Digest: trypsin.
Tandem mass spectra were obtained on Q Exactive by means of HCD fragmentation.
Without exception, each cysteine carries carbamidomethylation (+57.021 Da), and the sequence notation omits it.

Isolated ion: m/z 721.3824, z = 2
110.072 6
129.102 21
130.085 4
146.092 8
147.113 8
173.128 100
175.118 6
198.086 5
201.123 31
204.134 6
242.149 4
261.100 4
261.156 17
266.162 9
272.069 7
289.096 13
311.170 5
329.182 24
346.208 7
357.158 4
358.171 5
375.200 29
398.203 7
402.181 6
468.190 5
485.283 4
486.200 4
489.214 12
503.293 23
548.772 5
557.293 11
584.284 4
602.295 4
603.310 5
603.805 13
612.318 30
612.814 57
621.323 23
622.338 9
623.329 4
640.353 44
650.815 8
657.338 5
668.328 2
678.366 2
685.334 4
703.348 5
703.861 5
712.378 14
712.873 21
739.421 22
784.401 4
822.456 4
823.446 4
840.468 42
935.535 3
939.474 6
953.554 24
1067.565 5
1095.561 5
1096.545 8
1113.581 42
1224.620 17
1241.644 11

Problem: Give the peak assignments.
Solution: y1 147.113, y2 204.134, y3 261.156, y4 375.200, y5 503.293, y6 640.353, y7 739.421, y8 840.468, y9 953.554, y10 1113.581, y10(2+) 557.293, y11 1241.644, y11(2+) 621.323, b2 201.123, b3 329.182, b4 489.214, b5 602.295, b6 703.348, b8 939.474, b9 1067.565, y1-H2O 129.102, y1-NH3 130.085, y4-NH3 358.171, y6-NH3 623.329, y8-H2O 822.456, y8-NH3 823.446, y9-H2O 935.535, y10-H2O 1095.561, y10-NH3 1096.545, y11-NH3 1224.620, y11-H2O(2+) 612.318, y11-NH3(2+) 612.814, b3-H2O 311.170, b5-H2O 584.284, b6-H2O 685.334, b7-H2O 784.401, a2 173.128, precursor-H2O(2+) 712.378, precursor-NH3(2+) 712.873, internal IQ 242.149, internal QC-CO 261.100, internal HK 266.162, internal QC 289.096, internal IQC 402.181, Imm-H 110.072

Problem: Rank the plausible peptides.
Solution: SIQCLTVHKNGGK - confident

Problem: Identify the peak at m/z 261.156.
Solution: The signal at m/z 261.156 corresponds to y3, namely the last 3 residues (GGK), charge 1+.

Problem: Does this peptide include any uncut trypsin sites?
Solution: 1 skipped, after K9.

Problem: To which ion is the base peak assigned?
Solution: For m/z 173.128, the assignment is a2: the first 2 residues (SI), charge 1+, minus CO.